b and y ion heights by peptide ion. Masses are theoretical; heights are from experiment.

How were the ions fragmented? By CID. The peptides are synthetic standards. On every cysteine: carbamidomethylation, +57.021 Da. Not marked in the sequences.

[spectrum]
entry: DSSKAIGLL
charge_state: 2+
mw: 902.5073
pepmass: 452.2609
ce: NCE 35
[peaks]
772.420	100% [b8]
602.314	53% [b6]
701.456	40% [y7]
386.714	27% [b8^2+]
302.207	25% [y3]
659.336	17% [b7]
203.066	13% [b2]
132.102	12% [y1]
415.292	11% [y4]
614.424	11% [y6]
245.119	7% [b5^2+]
245.186	7% [y2]
489.230	6% [b5]
330.172	6% [b7^2+]
486.329	4% [y5]
418.193	4% [b4]
351.231	2% [y7^2+]
290.098	1% [b3]
301.661	1% [b6^2+]
788.488	1% [y8]

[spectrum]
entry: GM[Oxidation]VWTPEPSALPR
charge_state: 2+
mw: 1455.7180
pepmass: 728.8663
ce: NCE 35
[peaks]
866.473	100% [y8]
591.260	45% [b5]
967.521	42% [y9]
700.356	22% [y12^2+]
640.378	19% [y6]
1185.561	18% [b11]
1153.600	17% [y10]
769.420	13% [y7]
490.212	13% [b4]
272.172	12% [y2]
817.355	10% [b7]
688.312	10% [b6]
1282.614	9% [b12]
385.214	9% [y7^2+]
385.256	9% [y3]
1072.477	7% [b10]
484.264	7% [y9^2+]
626.838	6% [y11^2+]
304.133	6% [b3]
1252.668	5% [y11]
456.293	4% [y4]
577.304	3% [y10^2+]
543.325	3% [y5]
1001.440	3% [b9]
914.408	2% [b8]
433.740	1% [y8^2+]
205.064	1% [b2]

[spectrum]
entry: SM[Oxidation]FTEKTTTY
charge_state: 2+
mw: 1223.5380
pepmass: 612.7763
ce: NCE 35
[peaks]
990.478	100% [y8]
942.424	64% [b8]
1043.471	56% [b9]
522.239	56% [b9^2+]
843.409	42% [y7]
283.129	42% [y2]
742.362	26% [y6]
235.075	25% [b2]
382.143	24% [b3]
841.376	17% [b7]
495.743	16% [y8^2+]
483.191	16% [b4]
182.081	15% [y1]
740.328	10% [b6]
569.260	9% [y9^2+]
471.715	8% [b8^2+]
485.224	7% [y4]
384.177	7% [y3]
421.192	1% [b7^2+]
422.208	1% [y7^2+]

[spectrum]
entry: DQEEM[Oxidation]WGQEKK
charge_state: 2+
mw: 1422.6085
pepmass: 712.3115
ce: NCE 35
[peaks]
654.798	100% [y10^2+]
775.410	30% [y6]
589.330	30% [y5]
922.445	27% [y7]
1051.488	26% [y8]
590.769	23% [y9^2+]
1149.415	23% [b9]
1180.530	20% [y9]
275.208	19% [y2]
373.135	11% [b3]
244.093	10% [b2]
649.213	9% [b5]
502.178	9% [b4]
835.293	8% [b6]
526.247	6% [y8^2+]
1277.510	5% [b10]
1020.373	5% [b8]
388.208	5% [y6^2+]
404.250	5% [y3]
532.309	5% [y4]
892.314	4% [b7]
639.259	3% [b10^2+]
461.726	2% [y7^2+]
295.169	1% [y5^2+]

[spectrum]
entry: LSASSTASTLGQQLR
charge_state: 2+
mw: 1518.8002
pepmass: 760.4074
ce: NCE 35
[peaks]
601.342	100% [y5]
902.505	72% [y8]
714.426	38% [y6]
973.543	31% [y9]
815.473	26% [y7]
416.262	23% [y3]
544.320	22% [y4]
1074.590	17% [y10]
1345.696	16% [b14]
660.349	14% [y13^2+]
919.473	14% [b10]
1161.622	14% [y11]
618.309	13% [b7]
1104.553	10% [b12]
1232.612	8% [b13]
288.203	7% [y2]
487.275	5% [y9^2+]
547.272	5% [b6]
703.865	5% [y14^2+]
976.495	4% [b11]
705.341	4% [b8]
806.389	3% [b9]
537.799	3% [y10^2+]
1248.654	3% [y12]
359.193	3% [b4]
1319.691	2% [y13]
624.831	2% [y12^2+]
408.240	2% [y7^2+]
446.225	1% [b5]
272.160	1% [b3]
581.315	1% [y11^2+]
1406.723	1% [y14]

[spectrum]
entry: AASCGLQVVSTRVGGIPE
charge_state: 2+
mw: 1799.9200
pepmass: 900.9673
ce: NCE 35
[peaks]
778.914	100% [b16^2+]
1556.821	98% [b16]
915.489	46% [y9]
886.445	26% [b9]
1014.558	24% [y10]
1230.626	21% [b12]
727.410	18% [y7]
1329.694	17% [b13]
827.441	16% [b17^2+]
828.457	16% [y8]
787.377	14% [b8]
722.372	14% [b15^2+]
1113.626	12% [y11]
571.309	8% [y6]
865.449	8% [y17^2+]
1386.716	8% [b14]
1241.685	7% [y12]
1074.525	5% [b11]
688.308	5% [b7]
786.414	5% [y15^2+]
973.477	5% [b10]
665.351	4% [b13^2+]
560.250	3% [b6]
1443.737	3% [b15]
472.240	2% [y5]
358.197	2% [y3]
1411.790	2% [y14]
415.219	2% [y4]
621.346	1% [y12^2+]
706.399	1% [y14^2+]
458.248	1% [y9^2+]
1354.769	1% [y13]
557.317	1% [y11^2+]
390.144	1% [b4]
1571.821	1% [y15]
447.166	1% [b5]

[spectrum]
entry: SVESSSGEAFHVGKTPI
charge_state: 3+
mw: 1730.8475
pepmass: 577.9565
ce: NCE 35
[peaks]
773.381	100% [y15^2+]
708.859	64% [y14^2+]
621.828	26% [y12^2+]
665.344	23% [y13^2+]
549.801	17% [y10^2+]
485.279	10% [y9^2+]
559.741	9% [b11^2+]
229.155	9% [y2]
800.884	8% [b16^2+]
187.108	8% [b2]
515.319	7% [y5]
752.357	4% [b15^2+]
449.761	4% [y8^2+]
316.150	4% [b3]
751.446	4% [y7]
403.182	3% [b4]
490.214	3% [b5]
614.387	2% [y6]
376.227	2% [y7^2+]
458.297	2% [y4]
330.202	1% [y3]
609.275	1% [b12^2+]
634.268	1% [b7]
637.786	1% [b13^2+]
763.310	1% [b8]
258.163	1% [y5^2+]
898.515	1% [y8]
834.348	1% [b9]
981.416	1% [b10]
969.552	1% [y9]
1217.543	1% [b12]
1155.616	1% [y11]

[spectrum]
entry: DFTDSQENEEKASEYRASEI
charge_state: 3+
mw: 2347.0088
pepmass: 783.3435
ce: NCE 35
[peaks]
1043.464	100% [y18^2+]
1044.443	73% [b18^2+]
1108.964	54% [b19^2+]
992.940	45% [y17^2+]
935.427	31% [y16^2+]
738.378	30% [y6]
763.360	19% [y13^2+]
741.305	17% [b13^2+]
697.789	14% [b12^2+]
965.409	14% [b16^2+]
891.911	13% [y15^2+]
954.453	13% [y8]
867.421	10% [y7]
1025.490	9% [y9]
1000.927	8% [b17^2+]
827.881	8% [y14^2+]
706.339	7% [y12^2+]
577.296	7% [y10^2+]
641.817	7% [y11^2+]
575.315	6% [y5]
694.268	6% [b6]
662.270	6% [b11^2+]
263.103	5% [b2]
887.358	5% [b15^2+]
805.826	4% [b14^2+]
479.177	4% [b4]
937.353	4% [b8]
1195.439	4% [b10]
364.150	4% [b3]
566.209	4% [b5]
823.310	3% [b7]
1066.396	3% [b9]
513.249	2% [y9^2+]
419.214	2% [y4]
261.145	1% [y2]
288.161	1% [y5^2+]
1116.998	1% [y19^2+]
348.177	1% [y3]
477.730	1% [y8^2+]
1394.571	1% [b12]
1323.534	1% [b11]
434.214	1% [y7^2+]
1481.603	1% [b13]
1153.585	1% [y10]
1282.627	1% [y11]